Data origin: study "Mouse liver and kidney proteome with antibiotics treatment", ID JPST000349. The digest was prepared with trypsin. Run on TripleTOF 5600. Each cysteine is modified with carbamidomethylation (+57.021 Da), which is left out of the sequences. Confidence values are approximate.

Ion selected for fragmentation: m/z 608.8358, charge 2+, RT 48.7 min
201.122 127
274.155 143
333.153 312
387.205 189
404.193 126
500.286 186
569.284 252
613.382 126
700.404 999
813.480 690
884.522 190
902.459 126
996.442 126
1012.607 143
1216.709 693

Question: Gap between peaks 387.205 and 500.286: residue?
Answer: The gap comes to 113.081. The residue that fits is leucine or isoleucine (L/I), residue mass 113.084.

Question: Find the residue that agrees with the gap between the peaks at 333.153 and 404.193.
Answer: Between the peaks lies a gap of 71.040, matching alanine (A), for which the residue mass is 71.037.

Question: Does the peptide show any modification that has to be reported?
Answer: No.

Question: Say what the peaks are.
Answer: 387.205 y3, 500.286 y4, 700.404 y6, 813.480 y7, 884.522 y8, 333.153 b3, 404.193 b4, 201.122 internal-IS

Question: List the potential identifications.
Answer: FGQAISLLPDR (99%)

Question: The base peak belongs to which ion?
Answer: mz=700.404; ion=y6; description=the last 6 residues (SLLPDR), charge 1+

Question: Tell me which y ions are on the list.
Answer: y3, y4, y6, y7 and y8.